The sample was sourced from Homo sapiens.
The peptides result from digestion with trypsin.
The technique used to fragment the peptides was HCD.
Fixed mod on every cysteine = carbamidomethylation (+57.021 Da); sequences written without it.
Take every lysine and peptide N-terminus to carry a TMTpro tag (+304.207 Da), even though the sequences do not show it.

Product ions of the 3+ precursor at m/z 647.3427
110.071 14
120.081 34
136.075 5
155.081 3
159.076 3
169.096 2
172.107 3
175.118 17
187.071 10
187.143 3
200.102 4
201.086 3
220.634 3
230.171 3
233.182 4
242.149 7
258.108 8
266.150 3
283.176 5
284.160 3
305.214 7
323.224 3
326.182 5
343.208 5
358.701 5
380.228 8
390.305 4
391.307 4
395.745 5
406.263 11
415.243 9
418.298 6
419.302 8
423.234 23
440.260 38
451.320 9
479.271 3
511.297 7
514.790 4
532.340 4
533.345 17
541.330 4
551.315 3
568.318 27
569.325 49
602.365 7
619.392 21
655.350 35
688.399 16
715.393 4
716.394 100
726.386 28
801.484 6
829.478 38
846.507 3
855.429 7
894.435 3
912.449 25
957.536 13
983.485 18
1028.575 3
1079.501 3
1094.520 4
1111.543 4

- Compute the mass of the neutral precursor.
  The expression (m/z − 1.00728) × 3 evaluates to 1939.006 Da.

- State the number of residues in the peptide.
  Number of residues: 16.

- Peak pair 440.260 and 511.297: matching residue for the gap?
  gap=71.037; residue=alanine (A); residue mass=71.037

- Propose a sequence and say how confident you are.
  TYFLQAGEASGAPPAR
Conf.: confident, 99%

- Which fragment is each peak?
  - y1+, 175.118
- y3+, 343.208
- y3++, 172.107
- y4+, 440.260
- y4++, 220.634
- y5+, 511.297
- y6+, 568.318
- y7+, 655.350
- y8+, 726.386
- y9+, 855.429
- y10+, 912.449
- y11+, 983.485
- y12+, 1111.543
- b1+, 406.263
- b2+, 569.325
- b3+, 716.394
- b4+, 829.478
- b5+, 957.536
- b6+, 1028.575
- y3-NH3+, 326.182
- y4-NH3+, 423.234
- y10-H2O+, 894.435
- y12-NH3+, 1094.520
- b2-H2O+, 551.315
- a2+, 541.330
- a3+, 688.399
- a4+, 801.484
- int(AS), 159.076
- int(AP), 169.096
- int(GE), 187.071
- int(QA), 200.102
- int(EA), 201.086
- int(LQ), 242.149
- int(AGE), 258.108
- int(APP), 266.150
- F immonium, 120.081
- Y immonium, 136.075
- tag ion, 305.214

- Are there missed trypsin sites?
  No site was missed.

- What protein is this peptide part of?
  Uncharacterized protein KIAA1671 (KIAA1671, Q9BY89), residues 31 to 46.

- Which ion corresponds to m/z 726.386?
  m/z 726.386 corresponds to y8+, i.e. the last 8 residues (ASGAPPAR), charge 1+.